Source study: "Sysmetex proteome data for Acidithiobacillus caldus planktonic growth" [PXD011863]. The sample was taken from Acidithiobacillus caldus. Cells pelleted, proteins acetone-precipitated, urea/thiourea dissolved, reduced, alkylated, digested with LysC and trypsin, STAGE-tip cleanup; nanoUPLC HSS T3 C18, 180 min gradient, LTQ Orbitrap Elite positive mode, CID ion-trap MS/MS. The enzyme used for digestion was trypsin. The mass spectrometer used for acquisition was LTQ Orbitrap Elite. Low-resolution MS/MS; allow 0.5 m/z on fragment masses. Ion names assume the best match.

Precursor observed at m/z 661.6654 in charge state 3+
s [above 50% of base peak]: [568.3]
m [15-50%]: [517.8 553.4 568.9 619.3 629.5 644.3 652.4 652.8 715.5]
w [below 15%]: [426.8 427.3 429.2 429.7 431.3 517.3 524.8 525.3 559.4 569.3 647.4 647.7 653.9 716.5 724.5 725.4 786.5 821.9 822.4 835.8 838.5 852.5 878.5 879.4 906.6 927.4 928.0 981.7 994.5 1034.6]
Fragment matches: 431.3 -> y(4), 568.3 -> y(5) +H, 786.5 -> y(7) +SM, 429.2 -> y(8)(2+) +A, 821.9 -> y(15)(2+), 878.5 -> y(16)(2+) +I, 994.5 -> b(9)-17
Best match: [Carbamyl]-ALIEARNEADASMHGARK [35%]